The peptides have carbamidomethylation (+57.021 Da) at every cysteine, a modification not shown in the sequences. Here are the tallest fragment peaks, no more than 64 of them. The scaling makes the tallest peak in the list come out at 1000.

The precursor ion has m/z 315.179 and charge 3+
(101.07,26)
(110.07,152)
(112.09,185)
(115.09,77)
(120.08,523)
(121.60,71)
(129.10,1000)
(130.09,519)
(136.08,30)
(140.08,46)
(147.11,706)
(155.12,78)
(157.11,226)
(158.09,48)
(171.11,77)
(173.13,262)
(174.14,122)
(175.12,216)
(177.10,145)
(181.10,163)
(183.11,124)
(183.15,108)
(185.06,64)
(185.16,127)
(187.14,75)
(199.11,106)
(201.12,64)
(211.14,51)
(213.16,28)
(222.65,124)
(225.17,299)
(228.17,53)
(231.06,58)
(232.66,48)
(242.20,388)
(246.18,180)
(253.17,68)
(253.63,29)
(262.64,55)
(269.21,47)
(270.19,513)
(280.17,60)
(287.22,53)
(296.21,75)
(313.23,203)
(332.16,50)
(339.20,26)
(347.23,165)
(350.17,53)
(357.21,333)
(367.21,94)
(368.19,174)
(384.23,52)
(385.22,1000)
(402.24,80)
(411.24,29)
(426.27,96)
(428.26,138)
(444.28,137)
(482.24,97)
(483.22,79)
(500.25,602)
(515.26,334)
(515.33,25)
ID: RIDDPTVK
Conf.: secure
Close rivals: none found
Mods: none
Order taken from the database: R1-I2
Identified fragments:
(101.07,26) (?)
(110.07,152) (?)
(112.09,185) (Imm-R-NH3)
(115.09,77) (?)
(120.08,523) (?)
(121.60,71) (?)
(129.10,1000) (y1-H2O+)
(130.09,519) (y1-NH3+)
(136.08,30) (?)
(140.08,46) (?)
(147.11,706) (y1+)
(155.12,78) (?)
(157.11,226) (?)
(158.09,48) (?)
(171.11,77) (internal-PT-CO)
(173.13,262) (internal-TV-CO)
(174.14,122) (?)
(175.12,216) (?)
(177.10,145) (?)
(181.10,163) (internal-PT-H2O)
(183.11,124) (internal-TV-H2O)
(183.15,108) (?)
(185.06,64) (?)
(185.16,127) (?)
(187.14,75) (?)
(199.11,106) (internal-PT)
(201.12,64) (internal-TV)
(211.14,51) (?)
(213.16,28) (?)
(222.65,124) (y4++)
(225.17,299) (?)
(228.17,53) (y2-H2O+)
(231.06,58) (internal-DD)
(232.66,48) (?)
(242.20,388) (a2+)
(246.18,180) (y2+)
(253.17,68) (b2-NH3+)
(253.63,29) (?)
(262.64,55) (?)
(269.21,47) (?)
(270.19,513) (b2+)
(280.17,60) (?)
(287.22,53) (?)
(296.21,75) (?)
(313.23,203) (?)
(332.16,50) (?)
(339.20,26) (?)
(347.23,165) (y3+)
(350.17,53) (?)
(357.21,333) (?)
(367.21,94) (b3-H2O+)
(368.19,174) (b3-NH3+)
(384.23,52) (?)
(385.22,1000) (b3+)
(402.24,80) (?)
(411.24,29) (?)
(426.27,96) (y4-H2O+)
(428.26,138) (?)
(444.28,137) (y4+)
(482.24,97) (b4-H2O+)
(483.22,79) (b4-NH3+)
(500.25,602) (b4+)
(515.26,334) (?)
(515.33,25) (?)

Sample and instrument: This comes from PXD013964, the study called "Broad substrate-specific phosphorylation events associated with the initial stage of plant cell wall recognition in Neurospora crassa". Sample source (organism): Neurospora crassa. Recorded for this sample: strain: FGSC 2489; genotype: wild type; medium: Vogel's salts, pre-grown on 2% sucrose; treatment: cellobiose; dose: 0.5%; time: 2 minute. enzyme=trypsin. Spectrometer: Q Exactive.